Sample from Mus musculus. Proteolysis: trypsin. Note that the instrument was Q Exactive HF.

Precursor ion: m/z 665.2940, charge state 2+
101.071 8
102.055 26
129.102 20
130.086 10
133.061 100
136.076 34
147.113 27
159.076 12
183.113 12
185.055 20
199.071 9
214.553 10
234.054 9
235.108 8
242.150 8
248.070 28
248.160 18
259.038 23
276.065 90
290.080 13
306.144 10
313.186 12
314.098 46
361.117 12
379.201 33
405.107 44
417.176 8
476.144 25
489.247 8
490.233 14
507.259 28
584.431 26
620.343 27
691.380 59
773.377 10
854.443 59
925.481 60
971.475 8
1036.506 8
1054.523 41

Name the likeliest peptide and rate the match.
  DC[Carbamidomethyl]EAYALQMTK (confidence 0.99)

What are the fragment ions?
b2+ (276.065) | y8+ (925.481) | y6+ (691.380) | y7+ (854.443) | b3+ (405.107) | y9+ (1054.523) | imm Y (136.076) | y3+ (379.201) | a2+ (248.070) | y4+ (507.259) | y5+ (620.343) | y1+ (147.113) | imm E (102.055) | b4+ (476.144) | y1-H2O+ (129.102) | y2+ (248.160) | y4-NH3+ (490.233) | C[Carbamidomethyl]E internal (290.080) | ALQ internal (313.186) | C[Carbamidomethyl]EA internal (361.117) | AYA internal (306.144) | y1-NH3+ (130.086) | AY internal (235.108) | y4-H2O+ (489.247) | LQ internal (242.150) | y9-H2O+ (1036.506) | imm Q (101.071)

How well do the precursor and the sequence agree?
The calculated m/z is 665.2943, so the error is -0.5 ppm.

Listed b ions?
b2, b3 and b4.

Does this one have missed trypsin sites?
None.

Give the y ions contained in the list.
y1, y2, y3, y4, y5, y6, y7, y8 and y9.